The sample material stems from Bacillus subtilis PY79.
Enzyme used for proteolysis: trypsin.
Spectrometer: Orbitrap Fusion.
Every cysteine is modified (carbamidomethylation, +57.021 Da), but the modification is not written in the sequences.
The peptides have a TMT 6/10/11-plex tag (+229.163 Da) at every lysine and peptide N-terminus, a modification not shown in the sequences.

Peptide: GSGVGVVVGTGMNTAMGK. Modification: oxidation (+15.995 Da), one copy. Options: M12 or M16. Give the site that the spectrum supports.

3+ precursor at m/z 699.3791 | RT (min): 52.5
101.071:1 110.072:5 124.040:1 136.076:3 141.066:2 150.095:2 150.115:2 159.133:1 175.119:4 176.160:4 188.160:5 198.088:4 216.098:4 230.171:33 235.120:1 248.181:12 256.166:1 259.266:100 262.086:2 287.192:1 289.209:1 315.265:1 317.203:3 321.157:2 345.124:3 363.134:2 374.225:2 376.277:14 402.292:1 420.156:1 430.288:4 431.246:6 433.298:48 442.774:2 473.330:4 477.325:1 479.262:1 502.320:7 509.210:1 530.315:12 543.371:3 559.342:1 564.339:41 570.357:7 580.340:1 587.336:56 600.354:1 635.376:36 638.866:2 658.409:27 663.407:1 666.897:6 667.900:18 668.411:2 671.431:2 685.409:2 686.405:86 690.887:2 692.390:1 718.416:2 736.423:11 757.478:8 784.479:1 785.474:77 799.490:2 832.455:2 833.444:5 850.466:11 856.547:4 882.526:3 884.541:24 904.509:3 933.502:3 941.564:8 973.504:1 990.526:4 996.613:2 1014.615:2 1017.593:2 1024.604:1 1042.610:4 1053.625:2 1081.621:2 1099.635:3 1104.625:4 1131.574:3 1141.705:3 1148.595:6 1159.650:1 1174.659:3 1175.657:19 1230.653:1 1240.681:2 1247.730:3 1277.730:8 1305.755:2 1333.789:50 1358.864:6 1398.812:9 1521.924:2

y3 at 564.339, y4 at 635.376 and y5 at 736.423 can be explained by M12 but not by M16. The modified residue is M12: GSGVGVVVGTGM(ox)NTAMGK.

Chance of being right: 0.99
Labelled peaks: 376.277 -> y1; 433.298 -> y2; 564.339 -> y3; 635.376 -> y4; 736.423 -> y5; 850.466 -> y6; 833.444 -> y15++; 287.192 -> b1; 374.225 -> b2; 431.246 -> b3; 530.315 -> b4; 587.336 -> b5; 686.405 -> b6; 785.474 -> b7; 884.541 -> b8; 941.564 -> b9; 1042.610 -> b10; 1099.635 -> b11; 718.416 -> y5-H2O; 832.455 -> y6-H2O; 933.502 -> y7-CH4SO; 990.526 -> y8-CH4SO; 1148.595 -> y10-CH4SO; 1024.604 -> b10-H2O; 1081.621 -> b11-H2O; 502.320 -> a4; 559.342 -> a5; 658.409 -> a6; 757.478 -> a7; 856.547 -> a8; 1014.615 -> a10; 198.088 -> internal NT-H2O; 216.098 -> internal NT; 256.166 -> internal VGV; 262.086 -> internal M(ox)N; 345.124 -> internal M(ox)NT-H2O; 363.134 -> internal M(ox)NT; 420.156 -> internal TGM(ox)N; 230.171 -> whole tag